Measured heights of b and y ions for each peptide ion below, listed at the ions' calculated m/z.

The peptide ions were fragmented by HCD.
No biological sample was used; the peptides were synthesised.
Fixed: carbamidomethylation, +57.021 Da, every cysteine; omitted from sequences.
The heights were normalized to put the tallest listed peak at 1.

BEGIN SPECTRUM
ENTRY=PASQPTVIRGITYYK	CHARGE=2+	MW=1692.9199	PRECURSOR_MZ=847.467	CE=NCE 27
m/z         norm. int.  annotation
310.1761    0.200       y2+
384.1878    0.600       b4+
763.4223    0.600       y13++
1310.7467   1.000       y11+
END SPECTRUM

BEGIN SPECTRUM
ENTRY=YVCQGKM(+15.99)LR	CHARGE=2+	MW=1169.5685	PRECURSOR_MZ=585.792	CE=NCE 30
m/z         norm. int.  annotation
175.1190    0.100       y1+
263.1390    0.280       b2+
288.2030    0.020       y2+
374.7104    0.030       y6++
423.1697    0.150       b3+
435.2384    0.060       y3+
454.7257    1.000       y7++
504.2599    0.380       y8++
563.3334    0.060       y4+
620.3549    0.390       y5+
748.4134    0.280       y6+
908.4441    0.860       y7+
1007.5125   0.030       y8+
END SPECTRUM

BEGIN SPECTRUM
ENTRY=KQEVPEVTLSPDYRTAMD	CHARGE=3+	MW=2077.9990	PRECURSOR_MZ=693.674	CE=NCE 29
m/z         norm. int.  annotation
134.0448    0.080       y1+
265.0853    0.080       y2+
291.6659    0.020       b5++
356.1872    0.030       b6++
386.2034    0.030       b3+
405.7214    0.050       b7++
456.2453    0.200       b8++
484.7108    0.570       y8++
485.2718    0.290       b4+
512.7873    0.030       b9++
528.2267    0.170       y9++
556.3033    0.090       b10++
582.3246    0.020       b5+
593.2712    0.030       y5+
711.3672    0.370       b6+
756.3345    0.450       y6+
810.4356    0.340       b7+
871.3615    0.130       y7+
907.9678    0.060       b16++
911.4833    0.350       b8+
968.4142    1.000       y8+
973.4880    0.030       b17++
1024.5674   0.090       b9+
1055.4463   0.520       y9+
1111.5994   0.090       b10+
1168.5303   0.070       y10+
1269.5780   0.040       y11+
END SPECTRUM

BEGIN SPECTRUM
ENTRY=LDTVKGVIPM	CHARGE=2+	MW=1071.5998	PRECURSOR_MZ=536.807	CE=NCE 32
m/z         norm. int.  annotation
150.0583    0.010       y1+
229.1183    0.050       b2+
247.1111    1.000       y2+
330.1660    0.050       b3+
360.1952    0.020       y3+
429.2344    0.030       b4+
557.3293    0.020       b5+
614.3508    0.050       b6+
644.3800    0.020       y6+
713.4192    0.210       b7+
826.5033    0.240       b8+
844.4961    0.020       y8+
END SPECTRUM

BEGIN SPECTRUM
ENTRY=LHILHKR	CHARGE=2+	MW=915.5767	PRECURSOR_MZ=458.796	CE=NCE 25
m/z         norm. int.  annotation
175.1190    0.160       y1+
251.1503    0.780       b2+
303.2139    0.050       y2+
333.7241    0.010       y5++
364.2343    0.300       b3+
402.2536    0.660       y6++
440.2728    0.150       y3+
477.3184    0.070       b4+
553.3569    0.430       y4+
614.3773    0.050       b5+
666.4410    1.000       y5+
742.4722    0.110       b6+
803.4999    0.010       y6+
END SPECTRUM

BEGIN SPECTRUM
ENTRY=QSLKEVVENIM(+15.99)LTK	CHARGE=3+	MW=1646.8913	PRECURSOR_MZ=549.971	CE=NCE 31
m/z         norm. int.  annotation
147.1128    0.268       y1+
216.0979    0.073       b2+
248.1605    0.281       y2+
343.1976    0.049       b6++
361.2445    0.256       y3+
368.2071    0.024       y6++
392.7318    0.037       b7++
457.2531    0.024       b8++
482.2626    0.049       y8++
508.2799    0.671       y4+
514.2745    0.049       b9++
570.8166    0.024       b10++
586.3195    0.098       b5+
621.3640    0.378       y5+
644.3343    0.037       b11++
660.3656    0.122       y11++
685.3879    0.354       b6+
716.9077    0.073       y12++
735.4069    0.829       y6+
751.4001    0.049       b13++
760.4236    0.073       y13++
784.4564    0.110       b7+
864.4495    1.000       y7+
913.4989    0.049       b8+
963.5179    0.293       y8+
1027.5419   0.049       b9+
1062.5863   0.061       y9+
1191.6289   0.049       y10+
END SPECTRUM

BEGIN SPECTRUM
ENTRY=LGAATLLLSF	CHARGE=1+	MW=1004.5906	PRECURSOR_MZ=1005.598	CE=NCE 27
m/z         norm. int.  annotation
242.1499    0.060       b3+
253.1183    0.040       y2+
313.1870    0.100       b4+
366.2024    0.050       y3+
414.2347    0.370       b5+
479.2864    0.050       y4+
527.3188    0.940       b6+
640.4028    1.000       b7+
753.4869    0.320       b8+
840.5189    0.170       b9+
END SPECTRUM

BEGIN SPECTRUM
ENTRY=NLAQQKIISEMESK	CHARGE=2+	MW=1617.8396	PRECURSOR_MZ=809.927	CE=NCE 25
m/z         norm. int.  annotation
147.1128    0.230       y1+
228.1343    0.580       b2+
234.1448    0.610       y2+
299.1714    0.250       b3+
363.1874    0.210       y3+
427.2299    0.210       b4+
494.2279    0.260       y4+
555.2885    0.250       b5+
660.8450    0.230       y11++
696.3636    1.000       y12++
710.3026    0.540       y6+
752.9056    0.220       y13++
796.4676    0.300       b7+
823.3866    0.520       y7+
909.5516    0.350       b8+
936.4706    0.550       y8+
1064.5657   0.420       y9+
1125.6262   0.100       b10+
1192.6241   0.360       y10+
1320.6827   0.320       y11+
1385.7094   0.110       b12+
1391.7198   0.340       y12+
END SPECTRUM

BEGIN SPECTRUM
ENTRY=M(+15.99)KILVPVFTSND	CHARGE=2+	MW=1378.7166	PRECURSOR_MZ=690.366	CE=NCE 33
m/z         norm. int.  annotation
134.0448    0.300       y1+
248.0877    0.550       y2+
276.1376    0.290       b2+
335.1198    0.190       y3+
349.7171    0.270       b6++
389.2217    0.360       b3+
399.2513    0.100       b7++
436.1674    0.160       y4+
502.3058    0.330       b4+
583.2358    0.150       y5+
601.3742    1.000       b5+
779.3570    0.510       y7+
797.4954    0.560       b7+
944.5638    0.240       b8+
END SPECTRUM

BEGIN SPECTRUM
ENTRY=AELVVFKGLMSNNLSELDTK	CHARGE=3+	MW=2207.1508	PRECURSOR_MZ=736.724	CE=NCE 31
m/z         norm. int.  annotation
147.1128    0.110       y1+
201.0870    1.000       b2+
248.1605    0.460       y2+
314.1711    0.700       b3+
363.1874    0.190       y3+
413.2395    0.240       b4+
476.2715    0.180       y4+
512.3079    0.060       b5+
605.3141    0.130       y5+
659.3763    0.020       b6+
692.3461    0.660       y6+
702.3712    0.040       b13++
775.3981    0.190       y14++
805.4302    0.170       y7+
844.4927    0.070       b8+
848.9324    0.190       y15++
898.4666    0.280       y16++
919.4731    0.180       y8+
948.0008    0.160       y17++
957.5768    0.080       b9+
1004.5428   0.110       y18++
1033.5160   0.080       y9+
1088.6173   0.030       b10+
1120.5481   0.220       y10+
1251.5885   0.150       y11+
1289.6923   0.020       b12+
1364.6726   0.040       y12+
1421.6941   0.220       y13+
1549.7891   0.050       y14+
1696.8574   0.020       y15+
END SPECTRUM

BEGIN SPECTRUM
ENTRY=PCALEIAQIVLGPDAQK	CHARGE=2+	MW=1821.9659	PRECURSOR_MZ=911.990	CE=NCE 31
m/z         norm. int.  annotation
147.1128    0.070       y1+
258.0907    0.600       b2+
275.1714    0.080       y2+
329.1278    0.880       b3+
346.2085    0.150       y3+
442.2119    0.430       b4+
461.2354    0.030       y4+
558.2882    0.330       y5+
571.2545    0.610       b5+
615.3097    1.000       y6+
684.3385    0.270       b6+
728.3937    0.520       y7+
755.3756    0.140       b7+
827.4622    0.470       y8+
883.4342    0.170       b8+
940.5462    0.210       y9+
996.5182    0.140       b9+
1068.6047   0.170       y10+
1095.5867   0.110       b10+
1139.6418   0.550       y11+
1208.6708   0.050       b11+
1252.7260   0.300       y12+
1265.6923   0.020       b12+
1381.7686   0.230       y13+
1494.8527   0.120       y14+
1565.8898   0.120       y15+
END SPECTRUM

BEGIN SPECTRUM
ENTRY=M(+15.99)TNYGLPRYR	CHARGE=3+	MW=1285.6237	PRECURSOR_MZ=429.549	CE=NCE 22
m/z         norm. int.  annotation
175.1190    0.020       y1+
249.0903    0.080       b2+
296.1717    0.160       y4++
352.7137    0.110       y5++
381.2245    0.480       y6++
462.7561    0.390       y7++
519.7776    1.000       y8++
570.3015    0.410       y9++
END SPECTRUM

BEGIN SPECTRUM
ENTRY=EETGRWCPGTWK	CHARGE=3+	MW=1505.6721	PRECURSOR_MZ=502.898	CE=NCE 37
m/z         norm. int.  annotation
147.1128    0.415       y1+
259.0925    0.074       b2+
294.6606    0.192       y5++
333.1921    0.596       y2+
434.2398    0.160       y3+
491.2613    0.351       y4+
545.7662    0.032       y8++
573.2627    0.053       b5+
574.2769    0.192       y9++
588.3140    1.000       y5+
624.8008    0.245       y10++
689.3221    0.021       y11++
748.3447    0.043       y6+
934.4240    0.021       y7+
END SPECTRUM